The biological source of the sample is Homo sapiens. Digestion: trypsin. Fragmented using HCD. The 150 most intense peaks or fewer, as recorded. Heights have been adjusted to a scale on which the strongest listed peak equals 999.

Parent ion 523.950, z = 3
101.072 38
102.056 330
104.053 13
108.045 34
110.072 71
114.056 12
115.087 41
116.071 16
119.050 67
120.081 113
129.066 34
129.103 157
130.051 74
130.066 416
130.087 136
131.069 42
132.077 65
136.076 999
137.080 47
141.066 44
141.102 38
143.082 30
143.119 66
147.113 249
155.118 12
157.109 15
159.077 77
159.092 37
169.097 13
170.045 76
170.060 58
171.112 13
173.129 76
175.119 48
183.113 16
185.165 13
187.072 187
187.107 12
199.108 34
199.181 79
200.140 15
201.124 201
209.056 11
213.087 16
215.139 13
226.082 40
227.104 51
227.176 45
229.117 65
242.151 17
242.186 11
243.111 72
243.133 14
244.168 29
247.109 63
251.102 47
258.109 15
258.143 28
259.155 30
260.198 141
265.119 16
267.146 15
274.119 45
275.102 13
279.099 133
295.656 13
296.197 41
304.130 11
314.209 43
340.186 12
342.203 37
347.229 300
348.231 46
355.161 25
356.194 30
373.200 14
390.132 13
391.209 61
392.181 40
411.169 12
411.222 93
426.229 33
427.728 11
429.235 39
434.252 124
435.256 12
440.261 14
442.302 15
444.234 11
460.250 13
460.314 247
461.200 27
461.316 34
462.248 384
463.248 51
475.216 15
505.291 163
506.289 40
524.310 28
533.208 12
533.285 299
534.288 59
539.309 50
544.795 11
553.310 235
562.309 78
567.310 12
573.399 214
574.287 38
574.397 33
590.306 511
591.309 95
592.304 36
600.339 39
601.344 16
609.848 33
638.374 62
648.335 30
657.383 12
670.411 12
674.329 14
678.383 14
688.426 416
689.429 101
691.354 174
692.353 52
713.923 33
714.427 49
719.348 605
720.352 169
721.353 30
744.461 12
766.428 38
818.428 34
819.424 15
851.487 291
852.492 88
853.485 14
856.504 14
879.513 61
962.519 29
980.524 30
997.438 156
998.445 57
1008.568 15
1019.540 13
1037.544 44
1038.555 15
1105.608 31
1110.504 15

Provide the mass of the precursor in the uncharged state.
1568.828 Da. Working: subtract the proton mass 1.00728 from the m/z, then multiply by 3.

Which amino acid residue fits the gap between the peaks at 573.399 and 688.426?
Subtraction gives 115.027, which matches the residue mass of aspartate (D) (115.027).

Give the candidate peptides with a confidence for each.
1) RFSAAGEYDILSIK, near certain

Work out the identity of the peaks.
{"147.113": "y1+", "260.198": "y2+", "347.229": "y3+", "460.314": "y4+", "573.399": "y5+", "688.426": "y6+", "851.487": "y7+", "980.524": "y8+", "1037.544": "y9+", "391.209": "b3+", "462.248": "b4+", "533.285": "b5+", "267.146": "b5++", "590.306": "b6+", "295.656": "b6++", "719.348": "b7+", "997.438": "b9+", "129.103": "y1-H2O+", "130.087": "y1-NH3+", "242.186": "y2-H2O+", "442.302": "y4-H2O+", "670.411": "y6-H2O+", "962.519": "y8-H2O+", "1019.540": "y9-H2O+", "373.200": "b3-H2O+", "444.234": "b4-H2O+", "258.143": "b5-H2O++", "434.252": "a4+", "505.291": "a5+", "562.309": "a6+", "691.354": "a7+", "101.072": "internal AG-CO", "115.087": "internal AA-CO", "129.066": "internal AG", "141.066": "internal SA-H2O", "143.082": "internal AA", "159.077": "internal SA", "173.129": "internal LS-CO", "183.113": "internal LS-H2O", "187.072": "internal GE", "199.181": "internal IL-CO", "201.124": "internal LS", "227.176": "internal IL", "229.117": "internal DI", "251.102": "internal YD-CO", "258.109": "internal AGE", "279.099": "internal YD", "296.197": "internal ILS-H2O", "314.209": "internal ILS", "342.203": "internal DIL", "392.181": "internal YDI", "429.235": "internal DILS", "102.056": "imm(E)", "120.081": "imm(F)", "136.076": "imm(Y)", "137.080": "imm(Y) isotope", "348.231": "y3+ isotope", "435.256": "a4+ isotope", "461.316": "y4+ isotope", "463.248": "b4+ isotope", "534.288": "b5+ isotope", "574.397": "y5+ isotope", "591.309": "b6+ isotope", "689.429": "y6+ isotope", "692.353": "a7+ isotope", "720.352": "b7+ isotope", "721.353": "b7+ 2nd isotope", "852.492": "y7+ isotope", "998.445": "b9+ isotope", "1038.555": "y9+ isotope"}

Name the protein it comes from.
Protocadherin Fat 1 (FAT1, Q14517), residues 1313 to 1326.